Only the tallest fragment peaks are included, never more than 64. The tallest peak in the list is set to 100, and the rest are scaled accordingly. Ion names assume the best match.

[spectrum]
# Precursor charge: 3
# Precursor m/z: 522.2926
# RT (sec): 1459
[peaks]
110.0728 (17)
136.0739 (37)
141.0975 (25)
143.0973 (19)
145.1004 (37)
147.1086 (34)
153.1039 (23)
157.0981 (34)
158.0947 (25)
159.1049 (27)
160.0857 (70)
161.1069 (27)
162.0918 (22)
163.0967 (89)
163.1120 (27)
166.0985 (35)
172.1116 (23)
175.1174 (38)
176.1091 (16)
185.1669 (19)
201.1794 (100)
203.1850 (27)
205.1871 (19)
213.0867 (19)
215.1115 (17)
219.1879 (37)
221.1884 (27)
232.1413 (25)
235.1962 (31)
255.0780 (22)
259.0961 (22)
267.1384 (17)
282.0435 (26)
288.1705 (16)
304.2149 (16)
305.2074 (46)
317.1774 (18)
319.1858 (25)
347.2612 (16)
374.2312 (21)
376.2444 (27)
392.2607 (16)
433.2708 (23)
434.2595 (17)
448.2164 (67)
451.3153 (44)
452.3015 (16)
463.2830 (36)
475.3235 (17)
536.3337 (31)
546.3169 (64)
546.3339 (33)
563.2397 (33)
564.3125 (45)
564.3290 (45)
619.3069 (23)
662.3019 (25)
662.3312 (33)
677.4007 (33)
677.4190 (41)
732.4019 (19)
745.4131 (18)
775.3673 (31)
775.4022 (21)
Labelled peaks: {"175.1174": "y1", "232.1413": "y2", "448.2164": "y4", "563.2397": "y5", "662.3019": "y6", "775.4022": "y7", "463.2830": "b2", "564.3290": "b3", "677.4190": "b4", "158.0947": "y1-NH3", "215.1115": "y2-NH3", "546.3169": "b3-H2O", "536.3337": "a3"}
Call: [iTRAQ8plex]-SATIIIVDSEGR (probable)
PTMs: an iTRAQ 8-plex tag on the N-terminus | Elemental formula: C60[13C]7H117N18[15N]O23 | Precursor mass error: -13.7 ppm | Explained intensity: 24% | Backbone bonds with an ion: 9 of 11 | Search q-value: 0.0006 | Taxon: Thermococcus eurythermalis | Neutral mass: 1563.856 Da | Residues whose order the peaks leave open: S1-A2, S9-E10

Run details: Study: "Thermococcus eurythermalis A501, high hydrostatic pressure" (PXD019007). The sample derives from Thermococcus eurythermalis. Conditions of this sample: strain: A501; material: cells; medium: Thermococcales rich medium; genome: CP008887-CP008888. Protein cleavage by trypsin. Measured on TripleTOF 5600.